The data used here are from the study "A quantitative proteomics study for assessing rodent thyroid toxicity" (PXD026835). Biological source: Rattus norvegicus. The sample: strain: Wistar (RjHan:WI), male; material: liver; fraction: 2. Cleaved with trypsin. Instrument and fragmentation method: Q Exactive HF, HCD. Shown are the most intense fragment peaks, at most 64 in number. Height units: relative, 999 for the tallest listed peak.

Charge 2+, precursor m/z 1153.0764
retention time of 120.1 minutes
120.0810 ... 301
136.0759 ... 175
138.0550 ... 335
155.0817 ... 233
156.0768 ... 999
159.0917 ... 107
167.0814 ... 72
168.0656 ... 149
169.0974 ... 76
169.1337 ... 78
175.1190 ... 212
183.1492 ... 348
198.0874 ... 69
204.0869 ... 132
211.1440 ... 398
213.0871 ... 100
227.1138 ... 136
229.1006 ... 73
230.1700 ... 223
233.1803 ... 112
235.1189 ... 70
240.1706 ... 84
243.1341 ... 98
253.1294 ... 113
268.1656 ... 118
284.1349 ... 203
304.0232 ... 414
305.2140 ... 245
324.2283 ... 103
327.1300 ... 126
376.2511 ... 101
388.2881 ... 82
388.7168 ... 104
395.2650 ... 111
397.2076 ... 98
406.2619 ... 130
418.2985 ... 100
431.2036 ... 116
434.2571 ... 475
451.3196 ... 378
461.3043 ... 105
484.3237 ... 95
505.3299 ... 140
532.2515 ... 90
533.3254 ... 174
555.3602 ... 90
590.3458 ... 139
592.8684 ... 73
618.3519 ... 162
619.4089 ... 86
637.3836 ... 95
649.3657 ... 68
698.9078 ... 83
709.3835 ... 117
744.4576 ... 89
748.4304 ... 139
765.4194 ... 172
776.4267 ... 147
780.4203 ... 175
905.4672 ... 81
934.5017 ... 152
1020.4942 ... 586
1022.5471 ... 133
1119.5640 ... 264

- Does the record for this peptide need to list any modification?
  Yes, this peptide carries a TMTpro tag on the N-terminus.

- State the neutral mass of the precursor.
  In daltons, 2304.138, from (m/z − 1.00728) × 2.

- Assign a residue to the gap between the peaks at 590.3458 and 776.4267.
  The distance between the peaks is 186.0809, which fits the residue mass of tryptophan (W), 186.0793.

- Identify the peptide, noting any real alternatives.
    (+304.21)-EVGWEDVPIIAMETFGAH, 99%

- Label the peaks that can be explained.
  y1 (156.0768); b6 (1020.4942); b1 (434.2571); F immonium (120.0810); b7 (1119.5640); intact tag (305.2140); y3 (284.1349); b2 (533.3254); b4 (776.4267); a2 (505.3299); b3 (590.3458); a4 (748.4304); y2 (227.1138); a1 (406.2619); y4 (431.2036); internal-PIIA (395.2650); W immonium (159.0917); internal-PII (324.2283); y5 (532.2515); b5 (905.4672)

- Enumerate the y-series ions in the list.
  y1, y2, y3, y4 and y5.

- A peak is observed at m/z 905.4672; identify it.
  The peak at m/z 905.4672 is assigned to b5, which represents the first 5 residues (EVGWE), charge 1+.